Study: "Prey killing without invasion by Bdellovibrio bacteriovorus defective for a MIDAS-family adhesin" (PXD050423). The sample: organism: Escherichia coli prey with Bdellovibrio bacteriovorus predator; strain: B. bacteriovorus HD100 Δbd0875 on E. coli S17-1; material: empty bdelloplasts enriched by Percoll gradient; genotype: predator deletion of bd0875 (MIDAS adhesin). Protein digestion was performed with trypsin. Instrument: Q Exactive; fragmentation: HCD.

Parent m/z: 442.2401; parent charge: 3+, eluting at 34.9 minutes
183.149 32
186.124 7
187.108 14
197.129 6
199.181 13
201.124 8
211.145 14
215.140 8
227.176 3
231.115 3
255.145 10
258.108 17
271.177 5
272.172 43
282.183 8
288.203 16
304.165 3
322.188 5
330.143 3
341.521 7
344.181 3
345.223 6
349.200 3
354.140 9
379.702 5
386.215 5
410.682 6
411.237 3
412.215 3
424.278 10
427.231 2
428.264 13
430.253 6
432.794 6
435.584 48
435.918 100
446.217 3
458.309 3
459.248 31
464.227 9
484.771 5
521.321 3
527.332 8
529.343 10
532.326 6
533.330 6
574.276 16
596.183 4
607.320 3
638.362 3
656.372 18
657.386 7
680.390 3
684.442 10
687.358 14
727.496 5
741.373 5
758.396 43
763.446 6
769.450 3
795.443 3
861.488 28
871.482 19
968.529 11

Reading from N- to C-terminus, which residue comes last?
Arginine [R].

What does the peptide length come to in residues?
It contains 12 residues.

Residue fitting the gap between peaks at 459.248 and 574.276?
The residue matching the gap of 115.028 is aspartate (D), residue mass 115.027.

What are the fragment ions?
ion	m/z
y2 +FR	322.188
y3 +H	459.248
y4 +D	574.276
y5 +I	687.358
y5(2+)	344.181
y6 +A	758.396
y6(2+)	379.702
y7 +L	871.482
y8 +P	968.529
y8(2+)	484.771
b3 +AAD	258.108
y6-NH3	741.373
int PLA	282.183

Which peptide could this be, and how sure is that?
AADVPLAIDHFR
Reliability: near certain

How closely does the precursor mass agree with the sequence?
Theoretical m/z = 442.2385, thus error = +3.7 ppm.

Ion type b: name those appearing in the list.
b3.